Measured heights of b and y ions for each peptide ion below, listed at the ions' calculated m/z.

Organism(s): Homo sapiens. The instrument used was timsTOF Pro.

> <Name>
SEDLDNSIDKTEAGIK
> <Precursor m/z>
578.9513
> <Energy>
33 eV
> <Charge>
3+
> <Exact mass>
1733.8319
317.2183=738 y3+
332.1088=999 b3+
373.7240=69 y7++
388.2554=507 y4+
431.2375=476 y8++
531.2955=638 y10++
588.3170=884 y11++
618.3457=69 y6+
645.8304=792 y12++
702.3724=592 y13++
746.4407=69 y7+
759.8859=661 y14++
861.4677=430 y8+
974.5517=361 y9+
1061.5837=177 y10+
1175.6266=207 y11+

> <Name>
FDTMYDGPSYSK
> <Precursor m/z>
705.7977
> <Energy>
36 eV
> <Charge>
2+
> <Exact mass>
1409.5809
263.1026=891 b2+
364.1503=999 b3+
581.2930=783 y5+
638.3144=603 y6+
753.3414=585 y7+
916.4047=477 y8+
1047.4452=225 y9+
1148.4928=504 y10+
1263.5198=423 y11+

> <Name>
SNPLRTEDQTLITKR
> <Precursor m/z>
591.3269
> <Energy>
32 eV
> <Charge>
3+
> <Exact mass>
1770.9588
404.2616=999 y3+
517.3456=649 y4+
630.4297=678 y5+
731.4774=481 y6+
785.9492=80 y13++
859.5359=467 y7+
974.5629=190 y8+

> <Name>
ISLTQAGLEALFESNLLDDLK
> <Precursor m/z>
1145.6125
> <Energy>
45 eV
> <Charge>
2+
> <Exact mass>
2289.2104
260.1969=575 y2+
375.2238=764 y3+
415.2551=507 b4+
490.2508=605 y4+
543.3137=447 b5+
603.3348=704 y5+
614.3508=840 b6+
671.3723=999 b7+
716.4189=242 y6+
784.4564=522 b8+
830.4618=340 y7+
913.4989=356 b9+
917.4938=772 y8+
984.5360=689 b10+
1046.5364=257 y9+
1097.6201=522 b11+
1193.6049=507 y10+
1244.6885=197 b12+
1306.6890=340 y11+
1373.7311=303 b13+
1377.7261=454 y12+
1460.7632=151 b14+
1506.7686=340 y13+

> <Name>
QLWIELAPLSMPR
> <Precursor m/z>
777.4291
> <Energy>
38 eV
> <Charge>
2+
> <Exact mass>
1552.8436
242.1499=450 b2+
428.2292=594 b3+
670.3559=422 b5+
700.3810=999 y6+
771.4182=322 y7+
783.4399=244 b6+
854.4771=549 b7+
884.5023=494 y8+
1013.5448=316 y9+
1312.7083=400 y11+

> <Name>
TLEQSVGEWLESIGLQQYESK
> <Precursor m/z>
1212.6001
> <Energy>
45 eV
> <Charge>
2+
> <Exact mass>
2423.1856
526.2507=776 y4+
559.2722=187 b5+
654.3093=928 y5+
658.3406=722 b6+
782.3679=580 y6+
844.4047=642 b8+
895.4520=901 y7+
952.4734=553 y8+
1030.4840=384 b9+
1065.5575=321 y9+
1152.5895=250 y10+
1272.6107=999 b11+
1281.6321=562 y11+
1394.7162=410 y12+

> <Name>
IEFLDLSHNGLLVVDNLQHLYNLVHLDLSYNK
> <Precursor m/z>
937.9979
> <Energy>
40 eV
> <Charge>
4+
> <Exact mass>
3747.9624
390.2024=315 b3+
495.2562=369 y8++
511.2511=461 y4+
563.7800=546 b10++
739.3621=384 y6+
818.4294=553 b7+
852.4462=922 y7+
864.9570=753 y14++
989.5051=215 y8+
1011.0388=569 b18++
1042.5498=223 y17++
1079.5682=730 b19++
1126.5527=323 b10+
1149.5975=999 y19++
1199.1317=392 y20++
1239.6368=607 b11+
1380.7396=607 b24++

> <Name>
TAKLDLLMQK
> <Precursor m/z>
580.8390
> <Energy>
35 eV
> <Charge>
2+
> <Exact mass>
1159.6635
275.1714=281 y2+
301.1870=718 b3+
406.2119=437 y3+
529.2980=999 b5+
632.3800=648 y5+
642.3821=702 b6+
747.4069=382 y6+
755.4662=593 b7+
860.4910=827 y7+
886.5067=671 b8+
988.5859=359 y8+

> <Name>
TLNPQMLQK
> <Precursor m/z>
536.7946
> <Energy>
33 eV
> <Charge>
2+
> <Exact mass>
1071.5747
388.2554=999 y3+
519.2960=283 y4+
647.3545=803 y5+
744.4073=803 y6+
858.4502=371 y7+

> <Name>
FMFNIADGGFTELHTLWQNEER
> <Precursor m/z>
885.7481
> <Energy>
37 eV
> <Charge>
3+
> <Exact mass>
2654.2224
217.1057=755 y3++
279.1162=349 b2+
426.1846=936 b3+
538.2620=363 y8++
540.2275=545 b4+
606.7914=999 y9++
653.3116=587 b5+
675.3057=349 y5+
841.3876=496 b15++
861.3849=356 y6+
908.9343=782 y15++
966.4478=643 y16++
1001.9663=755 y17++
1058.5083=566 y18++
1075.5167=265 y8+
1115.5298=636 y19++
1189.0640=524 y20++
1212.5756=601 y9+
1325.6597=447 y10+